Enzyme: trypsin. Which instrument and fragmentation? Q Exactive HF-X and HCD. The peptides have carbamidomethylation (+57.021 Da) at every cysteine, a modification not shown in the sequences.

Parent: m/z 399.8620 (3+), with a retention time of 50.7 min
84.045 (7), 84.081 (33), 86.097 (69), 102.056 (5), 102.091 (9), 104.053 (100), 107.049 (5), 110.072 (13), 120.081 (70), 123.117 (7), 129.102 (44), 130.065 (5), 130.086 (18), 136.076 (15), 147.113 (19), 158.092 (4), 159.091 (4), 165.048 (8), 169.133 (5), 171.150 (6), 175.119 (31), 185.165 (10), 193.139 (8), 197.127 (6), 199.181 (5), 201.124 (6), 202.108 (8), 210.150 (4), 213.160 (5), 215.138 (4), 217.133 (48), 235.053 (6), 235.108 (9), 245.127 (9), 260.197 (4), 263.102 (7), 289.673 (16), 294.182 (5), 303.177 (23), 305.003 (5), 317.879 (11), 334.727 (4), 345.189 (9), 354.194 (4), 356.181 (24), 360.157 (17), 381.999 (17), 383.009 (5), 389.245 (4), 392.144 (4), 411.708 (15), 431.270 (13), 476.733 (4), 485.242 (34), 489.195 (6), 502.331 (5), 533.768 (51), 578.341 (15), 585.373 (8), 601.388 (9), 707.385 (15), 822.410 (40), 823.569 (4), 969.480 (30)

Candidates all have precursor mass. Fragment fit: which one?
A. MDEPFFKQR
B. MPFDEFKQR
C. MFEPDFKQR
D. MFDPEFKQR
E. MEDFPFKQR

Selected: B, MPFDEFKQR.

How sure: 99%
Labelled peaks: 104.053 immonium M, 120.081 immonium F, 533.768 y8++, 217.133 internal PF-CO, 822.410 y6, 485.242 y7++, 84.081 immonium K-NH3, 175.119 y1, 969.480 y7, 356.181 y8+++, 303.177 y2, 360.157 internal PFD, 289.673 y4++, 707.385 y5, 411.708 y6++, 578.341 y4, 431.270 y3, 245.127 internal PF, 345.189 y5-H2O++, 235.108 internal FD-CO, 84.045 immonium E-H2O, 263.102 internal FD, 489.195 internal PFDE, 102.056 immonium E, 392.144 internal FDE, 354.194 y5++, 158.092 y1-NH3, 476.733 y7-NH3++